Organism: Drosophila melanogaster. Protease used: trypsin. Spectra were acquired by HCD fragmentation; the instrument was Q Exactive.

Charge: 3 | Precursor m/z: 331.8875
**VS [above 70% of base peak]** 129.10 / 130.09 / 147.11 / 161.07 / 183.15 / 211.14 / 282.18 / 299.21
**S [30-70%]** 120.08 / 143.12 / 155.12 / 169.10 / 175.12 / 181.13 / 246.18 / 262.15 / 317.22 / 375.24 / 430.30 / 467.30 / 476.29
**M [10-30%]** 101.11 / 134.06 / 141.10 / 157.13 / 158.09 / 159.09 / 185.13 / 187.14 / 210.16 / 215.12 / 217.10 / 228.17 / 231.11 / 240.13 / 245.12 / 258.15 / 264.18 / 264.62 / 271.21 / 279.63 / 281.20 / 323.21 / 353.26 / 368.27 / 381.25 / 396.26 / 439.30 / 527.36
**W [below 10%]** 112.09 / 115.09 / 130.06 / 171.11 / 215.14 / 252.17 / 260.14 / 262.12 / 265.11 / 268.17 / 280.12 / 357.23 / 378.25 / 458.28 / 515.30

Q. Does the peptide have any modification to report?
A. No reportable modification.

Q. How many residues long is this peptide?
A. Peptide length = 10 residues.

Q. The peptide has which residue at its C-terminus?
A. K, lysine.

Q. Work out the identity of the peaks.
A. y(1) (147.11), y(2) (246.18), y(3) (317.22), y(4) (430.30), y(5) (527.36), y(5)^2 (264.18), b(2) (228.17), b(3) (299.21), b(4) (396.26), b(5) (467.30), y(1)-H2O (129.10), y(1)-NH3 (130.09), y(8)-NH3^2 (375.24), b(2)-H2O (210.16), b(2)-NH3 (211.14), b(3)-H2O (281.20), b(3)-NH3 (282.18), b(3)-H2O^2 (141.10), b(4)-H2O (378.25), a(1) (101.11), a(3) (271.21), a(5) (439.30), int VA-CO (143.12), int LA-CO (157.13), int AP (169.10), int VA (171.11), int LA (185.13), int APA (240.13), int VAP (268.17), int PLAV (381.25)

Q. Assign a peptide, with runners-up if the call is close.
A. KVAPAPLAVK (prob. 99%)

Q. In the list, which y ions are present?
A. y1, y2, y3, y4 and y5.